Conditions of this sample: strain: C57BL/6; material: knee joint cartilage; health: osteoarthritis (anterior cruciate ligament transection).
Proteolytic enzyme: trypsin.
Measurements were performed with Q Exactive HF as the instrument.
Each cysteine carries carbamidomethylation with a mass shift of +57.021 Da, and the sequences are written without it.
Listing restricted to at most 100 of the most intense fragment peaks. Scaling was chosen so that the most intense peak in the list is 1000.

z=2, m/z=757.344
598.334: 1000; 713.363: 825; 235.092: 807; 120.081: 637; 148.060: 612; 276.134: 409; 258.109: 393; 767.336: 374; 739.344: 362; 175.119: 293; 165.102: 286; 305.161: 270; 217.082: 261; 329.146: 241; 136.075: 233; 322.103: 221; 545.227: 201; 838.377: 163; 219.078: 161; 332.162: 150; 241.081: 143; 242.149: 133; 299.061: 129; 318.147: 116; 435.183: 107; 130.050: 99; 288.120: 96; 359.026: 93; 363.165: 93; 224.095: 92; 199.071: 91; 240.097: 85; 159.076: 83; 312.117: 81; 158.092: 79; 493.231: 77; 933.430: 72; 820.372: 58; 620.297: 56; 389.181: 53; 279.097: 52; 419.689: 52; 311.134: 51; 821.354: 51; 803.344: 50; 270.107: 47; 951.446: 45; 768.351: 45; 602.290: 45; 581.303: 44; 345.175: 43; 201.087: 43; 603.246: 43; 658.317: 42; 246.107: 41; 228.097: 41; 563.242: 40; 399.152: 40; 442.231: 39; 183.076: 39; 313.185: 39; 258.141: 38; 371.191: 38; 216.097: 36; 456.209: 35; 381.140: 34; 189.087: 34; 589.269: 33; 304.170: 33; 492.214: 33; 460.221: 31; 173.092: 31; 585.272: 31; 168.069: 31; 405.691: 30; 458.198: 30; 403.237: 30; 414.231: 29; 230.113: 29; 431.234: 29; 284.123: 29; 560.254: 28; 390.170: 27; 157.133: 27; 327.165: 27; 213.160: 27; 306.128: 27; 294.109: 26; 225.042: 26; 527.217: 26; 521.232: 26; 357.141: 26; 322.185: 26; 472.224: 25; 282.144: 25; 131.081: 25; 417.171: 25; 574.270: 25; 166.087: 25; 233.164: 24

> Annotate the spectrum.
120.081	F immonium
130.050	y1-H2O
148.060	y1
217.082	y2-H2O
228.097	int SSA-H2O
235.092	y2
246.107	int SSA
276.134	b2
288.120	y3-H2O
306.128	y3
311.134	int QEA-H2O
313.185	int ALQ
318.147	int AVM[Oxidation]
329.146	int QEA
332.162	int M[Oxidation]AL
345.175	int SSAV
363.165	b3
371.191	int LQE
389.181	int AVM[Oxidation]A
431.234	int VM[Oxidation]AL
442.231	int ALQE
460.221	int M[Oxidation]ALQ
521.232	b5
545.227	y5-H2O
602.290	b6-H2O
620.297	b6
739.344	a7
767.336	b7
820.372	b8-H2O
821.354	b8-NH3
838.377	b8
951.446	b9

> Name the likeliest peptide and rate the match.
FQSSAVM[Oxidation]ALQEASE
Match confidence: 99%

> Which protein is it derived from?
Histone H3.2 (H3c2, P84228), residues 85 to 98 (shared; other genes: 2).

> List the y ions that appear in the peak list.
y1, y2 and y3.

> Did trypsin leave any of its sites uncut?
Missed cleavages: none.